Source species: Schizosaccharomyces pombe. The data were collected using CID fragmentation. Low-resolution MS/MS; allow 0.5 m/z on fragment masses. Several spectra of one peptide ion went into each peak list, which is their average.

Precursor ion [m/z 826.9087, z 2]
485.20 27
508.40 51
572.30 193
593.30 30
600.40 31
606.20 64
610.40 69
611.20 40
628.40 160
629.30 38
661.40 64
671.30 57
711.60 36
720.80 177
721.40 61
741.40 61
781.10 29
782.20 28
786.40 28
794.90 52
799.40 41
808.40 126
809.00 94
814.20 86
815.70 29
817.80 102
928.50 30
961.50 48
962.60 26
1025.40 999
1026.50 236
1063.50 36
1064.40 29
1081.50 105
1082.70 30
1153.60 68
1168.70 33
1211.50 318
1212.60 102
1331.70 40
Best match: IVTQWPEQVSYM[+15.9949]R
Certainty: almost certain, 99%
Mods: oxidation on M12 | Chemical formula: C74H113N19O22S | Share of listed intensity explained: 73% | From protein: Surfeit locus protein 4 homolog (SPCC970.06, O74559) | Species: Schizosaccharomyces pombe | Stretches of unproven order: I1-V2, T3-Q4, M12-R13
Interpreted peaks: {"485.20": "y3", "572.30": "y4", "671.30": "y5", "799.40": "y6", "928.50": "y7", "1025.40": "y8", "1211.50": "y9", "720.80": "y11²⁺", "628.40": "b5", "1081.50": "b9", "1168.70": "b10", "1331.70": "b11", "610.40": "b5-H2O", "1063.50": "b9-H2O", "600.40": "a5", "817.80": "precursor-H2O²⁺", "629.30": "b5 13C", "1026.50": "y8 13C", "1082.70": "b9 13C", "1212.60": "y9 13C"}